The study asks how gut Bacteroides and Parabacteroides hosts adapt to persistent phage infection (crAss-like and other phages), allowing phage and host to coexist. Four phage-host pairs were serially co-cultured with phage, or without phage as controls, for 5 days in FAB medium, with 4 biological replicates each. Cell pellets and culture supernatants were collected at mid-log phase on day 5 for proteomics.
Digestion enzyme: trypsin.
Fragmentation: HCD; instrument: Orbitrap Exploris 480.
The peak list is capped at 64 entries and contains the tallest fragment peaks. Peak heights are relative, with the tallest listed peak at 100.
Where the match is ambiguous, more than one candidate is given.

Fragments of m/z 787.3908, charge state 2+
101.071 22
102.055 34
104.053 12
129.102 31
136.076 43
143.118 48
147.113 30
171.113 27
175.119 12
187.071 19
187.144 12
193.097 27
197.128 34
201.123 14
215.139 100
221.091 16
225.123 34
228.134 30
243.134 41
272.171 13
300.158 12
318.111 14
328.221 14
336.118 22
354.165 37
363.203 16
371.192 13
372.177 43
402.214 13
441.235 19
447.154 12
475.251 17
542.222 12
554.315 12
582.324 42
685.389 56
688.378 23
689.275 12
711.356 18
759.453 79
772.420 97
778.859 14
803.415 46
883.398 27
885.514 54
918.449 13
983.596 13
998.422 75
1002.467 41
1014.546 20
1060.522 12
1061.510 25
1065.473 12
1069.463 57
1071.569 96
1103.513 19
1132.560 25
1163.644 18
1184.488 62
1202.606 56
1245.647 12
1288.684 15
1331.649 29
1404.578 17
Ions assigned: 215.139: a(2), 772.420: y(7), 1071.569: y(10), 1202.606: y(11), 685.389: y(6), 372.177: b(3), 243.134: b(2), 354.165: b(3)-H2O, 225.123: b(2)-H2O, 102.055: a(1), 129.102: y(1)-H2O, 147.113: y(1), 1331.649: y(12), 101.071: imm Q, 1014.546: y(9), 187.071: GE internal, 475.251: y(4), 318.111: EMG internal, 201.123: IS internal, 104.053: imm M, 542.222: b(5)-H2O, 447.154: EMGE internal, 689.275: b(6)
Best match: EIEMGEISPIQAEK
Probability correct: 0.99
Mods: none | Calculated mass: 1572.7705 Da | Intensity explained: 43% | Bond coverage: 9 of 13 | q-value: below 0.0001 | Precursor neutral mass: 1572.767 Da | Order taken from the database: E1-I2, P9-I10, Q11-E13